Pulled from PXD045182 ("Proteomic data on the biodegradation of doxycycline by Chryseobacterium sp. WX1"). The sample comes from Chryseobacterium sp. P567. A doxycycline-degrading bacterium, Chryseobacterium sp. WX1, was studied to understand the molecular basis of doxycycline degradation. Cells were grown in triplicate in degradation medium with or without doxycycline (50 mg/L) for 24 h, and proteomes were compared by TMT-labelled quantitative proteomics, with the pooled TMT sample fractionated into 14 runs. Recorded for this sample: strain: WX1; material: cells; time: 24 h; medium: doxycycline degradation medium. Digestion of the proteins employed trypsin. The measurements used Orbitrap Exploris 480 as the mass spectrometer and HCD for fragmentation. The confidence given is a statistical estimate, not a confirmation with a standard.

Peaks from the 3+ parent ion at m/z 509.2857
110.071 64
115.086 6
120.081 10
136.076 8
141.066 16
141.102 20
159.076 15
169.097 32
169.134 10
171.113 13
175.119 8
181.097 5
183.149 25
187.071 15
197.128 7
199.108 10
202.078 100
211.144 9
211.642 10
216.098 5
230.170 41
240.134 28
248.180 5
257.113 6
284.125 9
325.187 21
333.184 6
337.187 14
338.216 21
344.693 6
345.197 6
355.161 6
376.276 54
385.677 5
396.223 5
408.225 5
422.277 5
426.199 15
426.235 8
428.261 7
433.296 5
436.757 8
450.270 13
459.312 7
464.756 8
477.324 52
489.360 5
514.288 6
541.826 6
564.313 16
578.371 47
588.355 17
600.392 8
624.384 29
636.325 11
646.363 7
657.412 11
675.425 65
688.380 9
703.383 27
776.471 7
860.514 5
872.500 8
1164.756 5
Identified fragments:
  159.076 a2
  187.071 b2
  230.170 cleaved tag
  240.134 internal PAA
  284.125 b3
  325.187 internal PIN
  337.187 internal PAAP
  338.216 y4++
  355.161 b4
  376.276 y1
  396.223 internal APIN
  426.199 b5
  426.235 internal PINT
  436.757 y6-H2O++
  450.270 internal PAAPI
  459.312 y2-H2O
  477.324 y2
  541.826 y8-H2O++
  564.313 internal PAAPIN
  578.371 y3
  657.412 y4-H2O
  675.425 y4
  776.471 y5
  872.500 y6-H2O
Best match: ADPAAPINTPTTK[TMT6plex]
ID confidence: 0.99
Chemical formula: C64[13C]4H113N16[15N]O22
Calculated monoisotopic mass: 1524.8351 Da
Precursor mass error: +0.1 ppm
Share of listed intensity explained: 47%
Backbone bonds with an ion: 9 of 12
Precursor neutral mass: 1524.835 Da
Residues the ladder does not order: A1-D2, P6-N8